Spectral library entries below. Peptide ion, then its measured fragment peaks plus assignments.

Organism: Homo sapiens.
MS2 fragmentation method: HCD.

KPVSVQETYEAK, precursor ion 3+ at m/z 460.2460
(412.258,100%) = b4
(511.323,96%) = b5
(129.103,89%) = y1-18
(218.151,67%) = y2
(147.113,57%) = y1
(394.245,51%) = b4-18
(611.306,49%) = y5
(329.187,38%) = y3-18
(136.076,27%) = imm. Y
(325.225,26%) = b3
(510.263,25%) = y4
(130.087,24%) = y1-17
(374.903,22%)
(672.346,21%)
(528.356,21%)
(307.215,20%) = b3-18
(740.348,20%) = y6
(243.881,20%)
(357.969,19%)
(851.380,19%) = y7-17
(379.863,19%)
(834.376,19%)
(237.124,19%)
(1279.918,18%)
(219.151,18%)
(642.366,17%)
(239.163,16%)
(457.249,16%)
(877.975,16%)
(722.344,16%) = y6-18
(226.155,15%) = b2
(293.114,15%) = internal YE
(673.357,15%)
(175.119,15%)
(682.211,14%)
(339.958,14%)
(120.081,14%)
(442.855,13%)
(493.317,13%) = b5-18
(266.151,13%)
(129.066,12%)
(375.453,12%)
(295.781,12%)
(287.524,12%)
(197.130,10%) = internal PV
(147.124,9%)
(134.780,9%)
(151.695,9%)
(146.154,9%)
Confidence in the match: near certain, 99%

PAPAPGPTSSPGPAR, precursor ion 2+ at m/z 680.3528
(512.263,100%) = y11^2
(1023.515,70%) = y11
(169.096,33%) = b2
(497.283,29%) = y5
(596.309,24%) = y13^2
(337.186,22%) = b4
(435.224,17%) = y9^2
(141.102,15%) = a2
(926.456,14%) = y10
(649.680,13%)
(547.780,11%) = y12^2
(266.149,11%) = b3
(869.443,11%) = y9
(1191.604,10%) = y13
(671.345,9%) = y7
(584.315,8%) = y6
(175.119,4%) = y1
(309.190,4%) = a4
(1094.569,4%) = y12
(631.825,4%) = y14^2
(858.402,4%)
(927.475,4%)
(925.492,3%)
(155.081,3%) = internal PG
(736.405,3%)
(299.060,3%)
(254.112,3%)
(614.320,3%)
(129.102,3%)
(339.203,3%)
(928.452,3%)
(239.093,3%)
(222.122,3%)
(478.232,3%)
(665.995,3%)
(772.395,3%) = y8
(971.903,3%)
(665.665,2%)
(676.967,2%)
(213.991,2%)
(447.569,2%)
(672.338,2%)
(336.171,2%) = y7^2
(503.762,2%)
(688.717,2%)
(136.075,2%)
(503.246,2%)
(411.503,2%)
(197.091,2%)
(225.043,2%)
(231.018,2%)
(171.113,2%)
(256.015,2%)
(199.588,2%)
(306.707,2%)
(202.979,2%)
(127.086,2%) = internal PG-28
(196.075,2%)
(304.598,2%)
(141.093,1%)
(130.085,1%)
(110.071,1%)
Confidence in the match: near certain, 99%

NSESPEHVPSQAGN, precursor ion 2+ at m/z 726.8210
(573.263,100%) = y6
(202.082,92%) = b2
(133.061,90%) = y1
(880.378,84%) = b8
(190.082,61%) = y2
(1035.488,53%) = y10
(331.125,49%) = b3
(261.118,47%) = y3
(173.055,41%) = y2-17
(781.307,36%) = b7
(556.236,34%) = y6-17
(355.069,31%)
(1122.511,30%) = y11
(463.227,29%) = internal PEHV
(174.087,28%) = a2
(313.114,26%) = b3-18
(550.261,26%)
(359.028,26%)
(862.376,26%) = b8-18
(623.770,16%) = b12-17^2
(1192.515,16%) = b11
(1065.466,15%)
(418.155,15%) = b4
(400.149,15%) = b4-18
(313.148,14%) = internal PSQ
(655.319,14%)
(852.376,12%)
(384.189,12%) = internal PSQA
(1064.467,11%) = b10
(672.334,10%) = y7
(1018.467,10%) = y10-17
(299.061,10%)
(903.422,10%)
(864.354,10%)
(1263.554,10%) = b12
(597.774,9%)
(933.439,9%)
(705.873,9%)
(809.387,9%) = y8
(184.071,9%) = b2-18
(863.363,9%) = b8-17
(881.833,8%)
(532.245,8%)
(286.105,8%)
(643.277,8%)
(589.435,8%)
(927.893,8%)
(294.950,8%)
(172.071,8%) = y2-18
(541.946,7%)
(534.975,7%)
(314.095,7%) = b3-17
(460.075,7%)
(185.055,6%) = b2-17
(244.093,6%) = y3-17
(355.952,6%)
(343.531,6%)
(110.071,6%) = imm. H
(157.060,5%)
(199.070,5%)
(129.065,5%) = internal AG
(143.455,4%)
(130.330,4%)
(132.063,4%)
Confidence in the match: near certain, 99%

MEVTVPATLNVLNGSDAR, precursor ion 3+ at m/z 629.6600
(496.997,100%)
(732.370,92%) = y7
(619.281,73%) = y6
(284.011,72%)
(273.031,61%)
(246.157,56%) = y2
(261.092,45%) = b2
(255.020,42%)
(471.991,37%)
(505.242,31%) = y5
(443.197,31%) = b4-18
(945.474,31%) = y9
(542.268,28%) = b5-18
(455.972,28%)
(507.971,28%)
(315.042,27%)
(120.082,26%)
(256.005,23%)
(497.275,22%) = internal PATLN
(232.004,22%)
(520.999,21%)
(233.097,20%) = a2
(596.344,18%) = internal PATLNV
(213.994,18%)
(360.160,17%) = b3
(479.970,17%)
(242.000,16%)
(274.016,16%)
(602.256,15%) = y6-17
(136.076,15%)
(175.120,15%) = y1
(201.124,15%)
(655.846,14%) = y13-17^2
(465.964,14%)
(832.436,13%) = y8 isotope
(283.015,13%)
(831.435,13%) = y8
(811.408,12%) = b8-18
(215.140,12%)
(560.278,11%) = b5
(715.350,7%)
(252.135,7%)
(257.000,7%)
(129.103,7%)
(186.125,6%)
(462.751,6%)
(383.229,6%) = internal PATL
(169.098,6%)
(188.075,6%)
(497.987,5%)
(453.982,5%)
(279.021,5%)
(228.137,5%)
(508.998,5%)
(1796.882,5%)
(461.211,5%) = b4
(509.995,5%)
(196.967,5%)
(243.135,5%)
(1138.180,5%)
(506.979,5%)
(664.862,5%)
(1641.382,5%)
(294.147,4%)
Confidence in the match: very likely, 90%